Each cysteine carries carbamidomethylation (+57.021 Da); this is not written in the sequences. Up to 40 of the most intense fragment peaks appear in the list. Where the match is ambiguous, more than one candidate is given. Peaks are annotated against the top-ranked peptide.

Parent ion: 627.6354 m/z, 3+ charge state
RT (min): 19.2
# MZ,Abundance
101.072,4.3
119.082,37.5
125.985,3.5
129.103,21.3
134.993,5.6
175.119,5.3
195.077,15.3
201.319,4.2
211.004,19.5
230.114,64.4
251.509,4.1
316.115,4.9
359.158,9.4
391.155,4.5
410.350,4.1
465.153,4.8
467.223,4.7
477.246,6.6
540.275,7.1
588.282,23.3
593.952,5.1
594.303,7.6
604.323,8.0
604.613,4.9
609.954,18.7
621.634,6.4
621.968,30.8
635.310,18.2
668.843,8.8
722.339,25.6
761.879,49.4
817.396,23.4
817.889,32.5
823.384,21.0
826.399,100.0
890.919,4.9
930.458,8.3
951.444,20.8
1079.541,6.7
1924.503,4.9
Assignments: y1 +R = 175.119, y4 +SNT = 477.246, y6 +GT = 635.310, y7 +S = 722.339, y8 +T = 823.384, y9 +Q = 951.444, y10 +K = 1079.541, y10++ = 540.275, y11++ +K = 604.323, y12++ +E = 668.843, y14++ +GE = 761.879, y15++ +E = 826.399, y16+++ +Q = 593.952, b2 +TQ = 230.114, b3 +E = 359.158, b8 = 930.458, y9-H2O++ = 467.223, y15-H2O++ = 817.396, y15-NH3++ = 817.889, parent-H2O+++ = 621.634, parent-NH3+++ = 621.968, int(EGE) = 316.115, imm. Q = 101.072
Assignment: TQEGEEKKQTSGTSNTR (confidence 0.99)
Error: -1.5 ppm; Species: Homo sapiens; Observed mass: 1879.884 Da; Order taken from the database: G4-E5, G12-T13, S14-T16

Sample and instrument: The sample was sourced from Homo sapiens. Conditions of this sample: strain: HCC1143; material: cells; extract: HLA class I bound peptides (immunoprecipitation); method: Q Exactive. Fragmentation type: HCD.